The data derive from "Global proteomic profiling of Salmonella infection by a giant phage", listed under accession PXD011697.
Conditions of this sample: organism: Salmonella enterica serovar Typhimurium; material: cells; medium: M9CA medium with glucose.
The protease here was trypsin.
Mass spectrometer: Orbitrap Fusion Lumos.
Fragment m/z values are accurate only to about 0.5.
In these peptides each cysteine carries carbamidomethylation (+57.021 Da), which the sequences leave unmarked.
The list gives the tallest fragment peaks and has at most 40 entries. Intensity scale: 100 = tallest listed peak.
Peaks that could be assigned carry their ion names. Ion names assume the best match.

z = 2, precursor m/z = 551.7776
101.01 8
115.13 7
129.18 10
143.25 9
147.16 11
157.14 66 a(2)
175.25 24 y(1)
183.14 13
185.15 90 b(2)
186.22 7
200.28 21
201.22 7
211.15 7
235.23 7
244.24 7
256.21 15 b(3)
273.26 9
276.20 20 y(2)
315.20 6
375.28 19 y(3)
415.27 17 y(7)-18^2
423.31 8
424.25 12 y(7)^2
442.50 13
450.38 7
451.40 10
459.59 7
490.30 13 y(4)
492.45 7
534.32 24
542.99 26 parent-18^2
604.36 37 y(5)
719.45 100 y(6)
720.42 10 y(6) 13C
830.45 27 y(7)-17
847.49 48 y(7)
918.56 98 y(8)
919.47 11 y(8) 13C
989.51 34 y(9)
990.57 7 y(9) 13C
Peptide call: LAAQDNDVTR (almost certain, 99%)
Mods: none
Calculated mass: 1101.5415 Da
Cleavages seen: 9 of 9
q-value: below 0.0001
Order not shown by the fragments: none